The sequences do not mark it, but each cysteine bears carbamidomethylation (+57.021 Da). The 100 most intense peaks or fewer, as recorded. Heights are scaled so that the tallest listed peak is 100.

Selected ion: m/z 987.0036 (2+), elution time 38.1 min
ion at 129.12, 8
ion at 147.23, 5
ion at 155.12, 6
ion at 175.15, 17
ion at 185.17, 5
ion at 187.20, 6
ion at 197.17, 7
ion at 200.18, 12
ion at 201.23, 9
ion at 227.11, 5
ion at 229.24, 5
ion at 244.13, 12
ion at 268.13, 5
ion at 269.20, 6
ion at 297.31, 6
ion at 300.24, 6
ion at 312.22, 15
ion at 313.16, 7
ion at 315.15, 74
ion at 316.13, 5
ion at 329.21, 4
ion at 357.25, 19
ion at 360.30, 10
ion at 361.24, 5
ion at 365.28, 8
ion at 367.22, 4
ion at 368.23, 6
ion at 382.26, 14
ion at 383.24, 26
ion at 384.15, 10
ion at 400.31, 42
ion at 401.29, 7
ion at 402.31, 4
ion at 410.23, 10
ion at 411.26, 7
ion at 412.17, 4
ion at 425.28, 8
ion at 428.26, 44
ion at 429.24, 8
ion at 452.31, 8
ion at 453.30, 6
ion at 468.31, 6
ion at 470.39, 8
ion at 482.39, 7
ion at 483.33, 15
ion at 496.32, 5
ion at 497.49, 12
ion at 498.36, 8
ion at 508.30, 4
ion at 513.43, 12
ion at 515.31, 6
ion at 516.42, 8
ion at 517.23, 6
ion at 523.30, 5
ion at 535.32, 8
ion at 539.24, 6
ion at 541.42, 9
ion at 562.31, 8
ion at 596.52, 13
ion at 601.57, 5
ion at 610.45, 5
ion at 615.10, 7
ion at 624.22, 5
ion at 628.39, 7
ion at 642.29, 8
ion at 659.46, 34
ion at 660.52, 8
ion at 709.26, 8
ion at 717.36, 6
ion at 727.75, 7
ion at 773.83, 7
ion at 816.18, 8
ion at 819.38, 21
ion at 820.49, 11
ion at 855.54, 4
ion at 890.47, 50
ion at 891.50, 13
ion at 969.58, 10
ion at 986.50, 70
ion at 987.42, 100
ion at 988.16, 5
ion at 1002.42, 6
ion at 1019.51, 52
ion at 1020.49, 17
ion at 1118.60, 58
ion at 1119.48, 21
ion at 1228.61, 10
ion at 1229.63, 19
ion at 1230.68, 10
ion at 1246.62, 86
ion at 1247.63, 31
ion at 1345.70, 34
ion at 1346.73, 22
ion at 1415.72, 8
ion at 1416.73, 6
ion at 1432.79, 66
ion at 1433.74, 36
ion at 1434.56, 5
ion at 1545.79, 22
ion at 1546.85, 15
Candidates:
#1 AGADIISVQVEACPHLHR | high
PTMs: only the fixed ones | Molecular formula: C84H137N27O26S | Error: -1.1 ppm | Explained intensity: 61% | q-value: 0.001 | Observed mass: 1971.993 Da | Order not fixed by the main ion series: A1-G2
Peaks accounted for:
1246.62: y10
315.15: b4
1432.79: y12
1118.60: y9
1019.51: y8
890.47: y7
428.26: b5
400.31: a5
1433.74: y12 M+1
1345.70: y11
659.46: y5
1247.63: y10 M+1
1545.79: y13
1346.73: y11 M+1
1119.48: y9 M+1
819.38: y6
1229.63: y10-NH3
1020.49: y8 M+1
175.15: y1
312.22: y2
1546.85: y13 M+1
891.50: y7 M+1
200.18: b3
820.49: y6 M+1
410.23: b5-H2O
1230.68: y10-NH3 M+1
1228.61: y10-H2O
541.42: b6
425.28: y3
1415.72: y12-NH3
429.24: b5 M+1
129.12: b2
642.29: y5-NH3
562.31: y4
660.52: y5 M+1
628.39: b7
1002.42: y8-NH3
1416.73: y12-NH3 M+1
523.30: b6-H2O
610.45: b7-H2O
855.54: b9

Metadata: The protease here was trypsin. Precursors were fragmented using HCD; instrument: Orbitrap Fusion. The fragment scans are low resolution (about ±0.5 m/z).